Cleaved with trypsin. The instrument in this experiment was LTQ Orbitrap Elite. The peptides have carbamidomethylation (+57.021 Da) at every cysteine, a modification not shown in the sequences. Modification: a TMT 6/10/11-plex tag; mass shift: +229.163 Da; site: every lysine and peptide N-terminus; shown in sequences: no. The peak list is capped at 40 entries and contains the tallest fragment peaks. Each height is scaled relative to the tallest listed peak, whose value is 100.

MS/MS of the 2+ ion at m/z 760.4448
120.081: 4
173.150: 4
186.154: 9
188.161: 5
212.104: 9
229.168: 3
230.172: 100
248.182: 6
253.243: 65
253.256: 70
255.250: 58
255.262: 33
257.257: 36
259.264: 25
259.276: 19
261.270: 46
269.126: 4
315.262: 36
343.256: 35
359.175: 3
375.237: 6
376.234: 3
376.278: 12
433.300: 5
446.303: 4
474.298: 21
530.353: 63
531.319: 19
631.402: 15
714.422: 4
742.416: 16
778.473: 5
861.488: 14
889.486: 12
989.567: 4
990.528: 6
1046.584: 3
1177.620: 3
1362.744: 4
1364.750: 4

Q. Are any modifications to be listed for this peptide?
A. Modifications to report: none.

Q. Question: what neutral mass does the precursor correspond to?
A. In daltons, 1518.875, from (m/z − 1.00728) × 2.

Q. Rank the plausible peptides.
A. IMGPNFTPGK (99%)

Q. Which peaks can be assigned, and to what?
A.
- y1, 376.278
- y2, 433.300
- y3, 530.353
- y4, 631.402
- y5, 778.473
- y7, 989.567
- y8, 1046.584
- y9, 1177.620
- b1, 343.256
- b2, 474.298
- b3, 531.319
- b5, 742.416
- b6, 889.486
- b7, 990.528
- a1, 315.262
- a2, 446.303
- a5, 714.422
- a6, 861.488
- int(GPN), 269.126
- int(PNF), 359.175
- imm F, 120.081
- cleaved tag, 230.172

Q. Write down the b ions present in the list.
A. b1, b2, b3, b5, b6 and b7.